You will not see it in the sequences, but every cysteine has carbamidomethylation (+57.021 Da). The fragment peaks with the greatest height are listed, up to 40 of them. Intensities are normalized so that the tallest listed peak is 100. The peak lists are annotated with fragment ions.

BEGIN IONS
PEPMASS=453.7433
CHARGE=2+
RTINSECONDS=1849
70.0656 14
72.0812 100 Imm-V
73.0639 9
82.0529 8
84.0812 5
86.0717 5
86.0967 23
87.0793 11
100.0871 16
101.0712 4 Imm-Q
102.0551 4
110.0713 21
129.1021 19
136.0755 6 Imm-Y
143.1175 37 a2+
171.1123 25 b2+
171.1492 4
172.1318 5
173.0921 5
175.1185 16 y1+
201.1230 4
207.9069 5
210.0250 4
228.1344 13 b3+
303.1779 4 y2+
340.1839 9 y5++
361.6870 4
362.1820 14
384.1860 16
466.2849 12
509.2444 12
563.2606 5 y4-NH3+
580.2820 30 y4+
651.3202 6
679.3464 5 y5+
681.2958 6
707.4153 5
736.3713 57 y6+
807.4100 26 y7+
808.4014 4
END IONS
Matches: {"VAGVNYQR": "very high, 99%"}
Modified residues: none | Molecular formula: C39H63N13O12 | Theoretical neutral mass: 905.4719 Da | Explained intensity: 58% | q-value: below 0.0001 | Taxon: Amycolatopsis mediterranei | Observed mass: 905.472 Da

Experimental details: Origin (species): Amycolatopsis mediterranei S699. Recorded for this sample: material: cells. The proteins had been digested by trypsin. The spectra were recorded on Q Exactive.